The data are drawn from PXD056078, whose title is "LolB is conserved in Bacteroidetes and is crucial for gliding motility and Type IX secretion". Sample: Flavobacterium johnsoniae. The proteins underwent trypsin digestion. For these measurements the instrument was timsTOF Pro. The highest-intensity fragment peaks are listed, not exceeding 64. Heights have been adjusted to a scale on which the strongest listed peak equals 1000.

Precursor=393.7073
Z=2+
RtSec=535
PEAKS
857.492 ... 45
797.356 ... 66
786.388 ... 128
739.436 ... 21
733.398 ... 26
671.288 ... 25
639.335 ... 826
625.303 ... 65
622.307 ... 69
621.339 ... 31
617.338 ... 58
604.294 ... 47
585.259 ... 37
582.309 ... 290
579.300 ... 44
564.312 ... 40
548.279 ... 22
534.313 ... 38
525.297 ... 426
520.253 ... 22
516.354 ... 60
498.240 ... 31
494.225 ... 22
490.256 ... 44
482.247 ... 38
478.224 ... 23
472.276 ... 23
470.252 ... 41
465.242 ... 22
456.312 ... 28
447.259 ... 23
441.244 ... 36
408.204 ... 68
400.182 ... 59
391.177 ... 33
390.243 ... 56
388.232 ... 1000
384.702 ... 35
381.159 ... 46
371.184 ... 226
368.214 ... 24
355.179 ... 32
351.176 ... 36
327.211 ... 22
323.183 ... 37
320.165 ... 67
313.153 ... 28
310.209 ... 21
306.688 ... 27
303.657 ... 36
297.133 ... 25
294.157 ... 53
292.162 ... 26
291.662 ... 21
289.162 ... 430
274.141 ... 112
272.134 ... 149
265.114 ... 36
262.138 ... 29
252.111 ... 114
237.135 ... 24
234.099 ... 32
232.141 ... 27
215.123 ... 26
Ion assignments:
- y2 +GR, 232.14
- y3 +G, 289.16
- y4 +V, 388.23
- y5 +H, 525.30
- y6 +G, 582.31
- y6++, 291.66
- y7 +G, 639.34
- y7++, 320.17
- b5, 498.24
- y3-NH3, 272.13
- y7-NH3, 622.31
- a5, 470.25
- precursor-H2O++, 384.70
- internal HV, 237.14
- internal GGH, 252.11
- internal GHV, 294.16
- internal GGHV, 351.18
Sequence: FGGHVGGR
P(correct): 0.99
Modifications: none
Monoisotopic mass: 785.3933 Da
Mass error: +8.6 ppm
Explained intensity: 64%
Stretches of unproven order: G7-R8